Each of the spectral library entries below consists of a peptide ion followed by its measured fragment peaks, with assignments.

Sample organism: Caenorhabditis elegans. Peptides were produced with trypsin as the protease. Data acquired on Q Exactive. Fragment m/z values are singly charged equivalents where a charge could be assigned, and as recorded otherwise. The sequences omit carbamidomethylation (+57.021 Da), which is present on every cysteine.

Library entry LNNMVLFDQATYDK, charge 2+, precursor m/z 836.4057
[
{147.113, 64} y1
{152.057, 249}
{159.092, 30}
{170.091, 58}
{174.160, 73}
{183.113, 33}
{201.123, 74}
{211.108, 29} b2-NH3
{218.096, 28} int. NM-CO
{228.134, 380} b2
{229.092, 132} int. NN
{229.115, 31}
{246.090, 111} int. NM
{262.139, 67} y2
{312.047, 43}
{315.129, 28} int. DQA
{325.149, 71} b3-NH3
{342.177, 550} b3
{343.108, 27}
{345.158, 141} int. NMV
{360.134, 69} int. NNM
{363.164, 27}
{380.192, 51}
{397.218, 167}
{425.202, 142} y3
{473.216, 160} b4
{526.252, 313} y4
{538.233, 65}
{555.258, 42} b5-NH3
{572.289, 60} b5
{597.286, 79} y5
{725.341, 101} y6
{840.370, 238} y7
{987.442, 659} y8
{1018.448, 39}
{1100.525, 999} y9
{1199.592, 613} y10
{1241.577, 27}
{1330.623, 54} y11
{1444.682, 35} y12
]
P(correct): 99%

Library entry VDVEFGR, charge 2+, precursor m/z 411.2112
[
{141.102, 28}
{143.081, 39}
{147.113, 150}
{158.092, 49} y1-NH3
{159.075, 32}
{159.113, 181}
{169.097, 198}
{171.076, 111}
{175.119, 421} y1
{187.053, 253}
{187.107, 308} a2
{197.128, 76}
{201.123, 96} int. VE-CO
{215.049, 33}
{215.101, 222} b2
{218.150, 38}
{229.118, 38} int. VE
{232.139, 37} y2
{251.102, 29}
{260.651, 30}
{268.165, 45}
{274.186, 138}
{322.190, 26}
{355.145, 50}
{357.224, 333}
{362.182, 127} y3-NH3
{378.182, 43}
{379.210, 436} y3
{379.679, 41}
{401.147, 32}
{421.223, 494}
{456.292, 131}
{493.207, 120}
{508.250, 478} y4
{520.290, 63}
{526.256, 37}
{543.324, 154}
{606.293, 64}
{607.320, 999} y5
{722.342, 875} y6
]
P(correct): 99%

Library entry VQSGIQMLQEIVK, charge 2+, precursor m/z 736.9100
[
{140.045, 85}
{147.112, 202} y1
{152.057, 202}
{159.091, 30}
{174.160, 35}
{183.113, 62}
{211.108, 221} b2-NH3
{216.098, 61} int. QS
{228.134, 689} b2
{245.162, 49}
{246.183, 38} y2
{260.196, 31}
{265.117, 42}
{279.096, 33}
{287.302, 31}
{315.164, 45} b3
{384.212, 35}
{439.297, 37}
{442.038, 33}
{488.303, 54} y4
{550.043, 34}
{617.372, 36}
{653.321, 34}
{656.367, 42}
{693.889, 518}
{729.445, 61} y6
{814.955, 224}
{822.415, 52}
{860.492, 64} y7
{871.490, 37}
{877.400, 33}
{928.517, 72}
{971.535, 39} y8-NH3
{988.543, 187} y8
{989.560, 50}
{993.542, 40}
{1158.656, 194} y10
{1245.691, 999} y11
{1377.471, 40}
{1386.764, 162}
]
P(correct): 99%

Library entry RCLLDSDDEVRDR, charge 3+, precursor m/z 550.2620
[
{147.112, 111}
{171.076, 21}
{173.128, 999}
{175.119, 170} y1
{201.123, 187}
{212.103, 21}
{215.139, 123}
{227.105, 22}
{239.095, 69}
{243.134, 159}
{249.122, 51}
{277.118, 33}
{310.175, 94}
{314.170, 27}
{329.146, 39}
{337.682, 102} y5++
{373.208, 120}
{395.194, 139} y6++
{441.213, 35}
{447.703, 32}
{496.224, 110} y8++
{502.251, 25}
{528.289, 20} y4-NH3
{544.256, 20} parent-H2O+++
{545.316, 129} y4
{552.247, 27}
{641.304, 20} b5-NH3
{658.336, 135} b5
{769.353, 94}
{805.382, 24}
{822.382, 136}
{858.415, 106}
{860.387, 32} b7
{880.398, 21}
{881.396, 28}
{898.396, 399}
{975.428, 50} b8
{987.464, 33}
{993.423, 19}
{1492.685, 44} y12
]
P(correct): 99%